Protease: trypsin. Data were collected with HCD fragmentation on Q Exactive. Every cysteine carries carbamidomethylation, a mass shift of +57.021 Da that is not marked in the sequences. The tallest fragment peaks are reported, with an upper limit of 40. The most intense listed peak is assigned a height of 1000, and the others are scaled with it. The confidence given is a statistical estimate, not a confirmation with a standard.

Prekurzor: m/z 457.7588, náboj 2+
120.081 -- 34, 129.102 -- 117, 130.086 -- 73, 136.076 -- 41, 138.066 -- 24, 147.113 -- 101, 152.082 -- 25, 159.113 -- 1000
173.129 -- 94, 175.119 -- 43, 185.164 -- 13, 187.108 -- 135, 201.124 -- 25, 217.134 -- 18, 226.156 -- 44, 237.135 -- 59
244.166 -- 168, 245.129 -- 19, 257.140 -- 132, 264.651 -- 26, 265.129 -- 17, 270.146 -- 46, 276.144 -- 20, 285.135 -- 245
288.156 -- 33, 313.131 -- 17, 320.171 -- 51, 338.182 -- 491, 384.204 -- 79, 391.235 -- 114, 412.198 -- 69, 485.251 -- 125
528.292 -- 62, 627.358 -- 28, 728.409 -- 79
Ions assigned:
147.113,y1 +K
244.166,y2 +P
391.235,y3 +F
528.292,y4 +H
264.651,y4^2
627.358,y5 +V
728.409,y6 +T
187.108,b2 +SV
288.156,b3 +T
129.102,y1-H2O
130.086,y1-NH3
226.156,y2-H2O
270.146,b3-H2O
159.113,a2
173.129,internal VT-CO
201.124,internal VT
217.134,internal FP-CO
237.135,internal VH
245.129,internal FP
257.140,internal HF-CO
285.135,internal HF
320.171,internal TVH-H2O
338.182,internal TVH
384.204,internal VHF
485.251,internal TVHF
120.081,imm. F
Proposed peptides:
  SVTVHFPK: 99%
Modified residues: none; Explained intensity: 93%; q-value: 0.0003; Order not fixed by the main ion series: S1-V2